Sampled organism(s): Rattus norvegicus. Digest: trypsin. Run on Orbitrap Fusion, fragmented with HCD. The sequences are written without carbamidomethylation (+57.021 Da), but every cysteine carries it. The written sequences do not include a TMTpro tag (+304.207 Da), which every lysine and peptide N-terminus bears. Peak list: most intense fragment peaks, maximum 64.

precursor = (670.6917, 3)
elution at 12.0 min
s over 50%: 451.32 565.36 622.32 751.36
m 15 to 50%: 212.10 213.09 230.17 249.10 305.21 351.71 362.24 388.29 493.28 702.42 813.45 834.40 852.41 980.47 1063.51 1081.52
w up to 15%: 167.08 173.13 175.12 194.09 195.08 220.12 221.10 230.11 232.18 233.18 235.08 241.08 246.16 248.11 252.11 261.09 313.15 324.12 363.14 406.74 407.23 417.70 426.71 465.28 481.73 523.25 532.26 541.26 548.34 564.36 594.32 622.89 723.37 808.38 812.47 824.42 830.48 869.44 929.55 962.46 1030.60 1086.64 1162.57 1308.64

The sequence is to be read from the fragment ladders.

Given a precursor m/z of 670.6917 and a charge of 3+, the neutral mass equals 2009.053 Da.

y ions in order from the C-terminus, measured from water plus a proton (19.018):
y1 451.32: +432.30 = K(+304.21)
y2 565.36: +114.04 = N
y3 702.42: +137.06 = H
y4 830.48: +128.06 = Q
y5 929.55: +99.07 = V
y6 1030.60: +101.05 = T
Remainder from the last y ion to MH+: 979.46 = an unread stretch

b ions in order from the N-terminus, measured from a proton (1.007):
b1 362.24: +361.23 = G with the terminal +304.21
b2 493.28: +131.04 = M
b3 622.32: +129.04 = E
b4 751.36: +129.04 = E
b5 852.41: +101.05 = T
b6 980.47: +128.06 = Q
b7 1081.52: +101.05 = T
b9 1308.64: +227.12 = tentatively A + R, or L/I + N, or Q + V, order unknown
From the last b ion up to MH+ less water: 683.41 = an unread stretch

Spectrum assigned to GMEETQTVQHNK (calc. 2009.050 Da).

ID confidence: 99%
Labelled peaks:
451.32: y1+
565.36: y2+
702.42: y3+
351.71: y3++
830.48: y4+
929.55: y5+
465.28: y5++
1030.60: y6+
362.24: b1+
493.28: b2+
622.32: b3+
751.36: b4+
852.41: b5+
980.47: b6+
1081.52: b7+
1308.64: b9+
548.34: y2-NH3+
812.47: y4-H2O+
813.45: y4-NH3+
407.23: y4-NH3++
834.40: b5-H2O+
962.46: b6-H2O+
1063.51: b7-H2O+
1162.57: b8-H2O+
594.32: a3+
723.37: a4+
824.42: a5+
212.10: internal TQ-H2O
230.11: internal TQ
252.11: internal HN
261.09: internal ME
305.21: tag ion